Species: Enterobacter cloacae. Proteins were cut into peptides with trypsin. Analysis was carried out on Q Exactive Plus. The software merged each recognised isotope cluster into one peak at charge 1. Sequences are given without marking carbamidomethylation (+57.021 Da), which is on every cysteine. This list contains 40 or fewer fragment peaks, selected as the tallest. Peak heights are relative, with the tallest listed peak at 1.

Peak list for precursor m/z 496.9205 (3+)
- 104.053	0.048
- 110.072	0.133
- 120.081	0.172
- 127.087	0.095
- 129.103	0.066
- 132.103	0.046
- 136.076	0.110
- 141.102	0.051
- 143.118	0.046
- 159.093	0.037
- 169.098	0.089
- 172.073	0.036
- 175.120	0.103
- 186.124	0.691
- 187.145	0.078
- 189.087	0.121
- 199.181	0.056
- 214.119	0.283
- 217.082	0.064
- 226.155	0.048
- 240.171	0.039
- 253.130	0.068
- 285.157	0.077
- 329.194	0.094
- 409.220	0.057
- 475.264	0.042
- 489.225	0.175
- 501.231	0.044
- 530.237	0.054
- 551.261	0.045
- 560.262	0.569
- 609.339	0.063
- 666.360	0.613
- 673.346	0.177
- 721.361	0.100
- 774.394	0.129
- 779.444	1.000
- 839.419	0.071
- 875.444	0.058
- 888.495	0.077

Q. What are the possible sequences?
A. SENGLLTTIACGPR
Certainty: 99%
Other contenders: -

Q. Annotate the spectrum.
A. 560.262: y5; 673.346: y6; 489.225: y4; 774.394: y7; 189.087: a2; 175.120: y1; 329.194: y3; 285.157: int. NGL; 217.082: b2; 875.444: y8; 501.231: b5

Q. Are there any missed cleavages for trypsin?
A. None.